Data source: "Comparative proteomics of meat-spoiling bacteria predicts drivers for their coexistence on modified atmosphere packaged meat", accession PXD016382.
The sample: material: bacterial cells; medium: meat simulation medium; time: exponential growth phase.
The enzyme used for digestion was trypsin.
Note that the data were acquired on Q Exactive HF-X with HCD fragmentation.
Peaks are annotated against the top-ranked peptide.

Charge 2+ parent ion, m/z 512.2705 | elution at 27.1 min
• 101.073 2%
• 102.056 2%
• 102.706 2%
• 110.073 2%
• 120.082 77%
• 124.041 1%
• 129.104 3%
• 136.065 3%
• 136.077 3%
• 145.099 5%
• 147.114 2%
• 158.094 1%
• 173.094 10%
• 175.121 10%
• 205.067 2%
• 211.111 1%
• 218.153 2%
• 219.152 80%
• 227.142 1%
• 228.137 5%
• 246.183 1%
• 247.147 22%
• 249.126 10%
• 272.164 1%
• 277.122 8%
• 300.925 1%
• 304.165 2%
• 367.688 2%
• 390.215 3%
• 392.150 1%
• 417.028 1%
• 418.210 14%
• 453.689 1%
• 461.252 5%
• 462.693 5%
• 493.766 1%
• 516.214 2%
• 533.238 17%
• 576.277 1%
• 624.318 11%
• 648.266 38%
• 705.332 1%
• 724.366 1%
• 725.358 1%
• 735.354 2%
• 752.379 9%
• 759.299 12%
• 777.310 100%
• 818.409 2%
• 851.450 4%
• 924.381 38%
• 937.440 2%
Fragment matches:
175.12,y1+ +R
390.22,y4+ +GTG
461.25,y5+ +A
624.32,y6+ +Y
752.38,y7+ +Q
851.45,y8+ +V
173.09,b2+ +TA
272.16,b3+ +V
158.09,y1-NH3+
735.35,y7-NH3+
367.69,y7-H2O++
145.10,a2+
101.07,imm(Q)
136.08,imm(Y)
Top hit: TAVQYAGTGR
Estimated probability: 90%
Modifications: none
Theoretical neutral mass: 1022.5145 Da
Explained intensity: 13%
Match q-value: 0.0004
Protein's organism: Leuconostoc gelidum
Observed mass: 1022.526 Da
Order taken from the database: T1-A2, G7-G9